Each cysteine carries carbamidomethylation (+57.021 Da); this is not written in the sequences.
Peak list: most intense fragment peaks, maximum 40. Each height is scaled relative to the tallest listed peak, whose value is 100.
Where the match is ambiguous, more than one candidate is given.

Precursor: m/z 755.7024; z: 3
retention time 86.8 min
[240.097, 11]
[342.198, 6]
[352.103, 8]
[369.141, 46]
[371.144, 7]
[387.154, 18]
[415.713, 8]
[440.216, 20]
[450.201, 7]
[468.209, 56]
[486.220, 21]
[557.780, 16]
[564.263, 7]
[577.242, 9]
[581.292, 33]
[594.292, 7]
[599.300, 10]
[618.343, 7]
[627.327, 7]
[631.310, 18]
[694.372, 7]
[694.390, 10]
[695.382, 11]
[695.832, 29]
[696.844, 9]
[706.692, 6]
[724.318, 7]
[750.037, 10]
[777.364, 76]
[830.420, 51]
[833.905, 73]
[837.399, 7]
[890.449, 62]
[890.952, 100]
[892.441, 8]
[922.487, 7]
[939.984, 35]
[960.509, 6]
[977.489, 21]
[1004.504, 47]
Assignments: none made
Putative IDs: no confident match

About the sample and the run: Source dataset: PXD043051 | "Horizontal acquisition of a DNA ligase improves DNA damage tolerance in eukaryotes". organism=Adineta vaga. The sample: material: whole animal soluble protein extract. Enzyme: trypsin. Tandem mass spectra were obtained on timsTOF Pro.